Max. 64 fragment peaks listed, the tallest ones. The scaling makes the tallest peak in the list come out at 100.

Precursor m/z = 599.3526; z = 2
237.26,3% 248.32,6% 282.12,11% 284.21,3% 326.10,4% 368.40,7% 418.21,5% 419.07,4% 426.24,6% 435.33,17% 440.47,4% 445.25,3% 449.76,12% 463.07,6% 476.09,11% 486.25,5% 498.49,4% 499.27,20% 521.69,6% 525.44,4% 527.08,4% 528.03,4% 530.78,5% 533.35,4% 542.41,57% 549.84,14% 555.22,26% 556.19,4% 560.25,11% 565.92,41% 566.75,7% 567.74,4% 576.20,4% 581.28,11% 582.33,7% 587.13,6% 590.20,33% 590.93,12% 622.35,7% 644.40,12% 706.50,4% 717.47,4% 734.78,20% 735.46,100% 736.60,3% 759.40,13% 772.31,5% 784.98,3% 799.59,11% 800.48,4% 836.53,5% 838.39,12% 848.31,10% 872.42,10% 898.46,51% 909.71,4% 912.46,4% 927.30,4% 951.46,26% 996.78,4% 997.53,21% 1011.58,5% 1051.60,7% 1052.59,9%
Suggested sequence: VTVYPLVHAAK
Confidence in the match: 0.70
Other candidates: VTVYPIVHAAK (0.30)
Mass alone cannot separate the I and L versions.
Fragment ions, assuming the first:
237.26,3%(?) 248.32,6%(?) 282.12,11%(b(3)-18) 284.21,3%(?) 326.10,4%(?) 368.40,7%(?) 418.21,5%(?) 419.07,4%(?) 426.24,6%(y(4)) 435.33,17%(a(4)) 440.47,4%(?) 445.25,3%(b(4)-18) 449.76,12%(y(8)^2) 463.07,6%(b(4)) 476.09,11%(?) 486.25,5%(?) 498.49,4%(?) 499.27,20%(y(9)^2) 521.69,6%(?) 525.44,4%(?) 527.08,4%(?) 528.03,4%(?) 530.78,5%(?) 533.35,4%(?) 542.41,57%(?) 549.84,14%(y(10)^2) 555.22,26%(?) 556.19,4%(?) 560.25,11%(b(5)) 565.92,41%(?) 566.75,7%(?) 567.74,4%(?) 576.20,4%(?) 581.28,11%(?) 582.33,7%(?) 587.13,6%(?) 590.20,33%(precursor-18^2) 590.93,12%(?) 622.35,7%(?) 644.40,12%(?) 706.50,4%(?) 717.47,4%(?) 734.78,20%(?) 735.46,100%(y(7)) 736.60,3%(y(7) M+1) 759.40,13%(?) 772.31,5%(b(7)) 784.98,3%(?) 799.59,11%(?) 800.48,4%(?) 836.53,5%(?) 838.39,12%(?) 848.31,10%(?) 872.42,10%(?) 898.46,51%(y(8)) 909.71,4%(?) 912.46,4%(?) 927.30,4%(?) 951.46,26%(?) 996.78,4%(?) 997.53,21%(y(9)) 1011.58,5%(?) 1051.60,7%(b(10)) 1052.59,9%(?)

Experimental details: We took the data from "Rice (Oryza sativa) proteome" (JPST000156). Sample: Oryza sativa. Protein digestion was performed with trypsin. The mass spectrometer was LTQ Orbitrap. Low-resolution MS/MS; allow 0.5 m/z on fragment masses.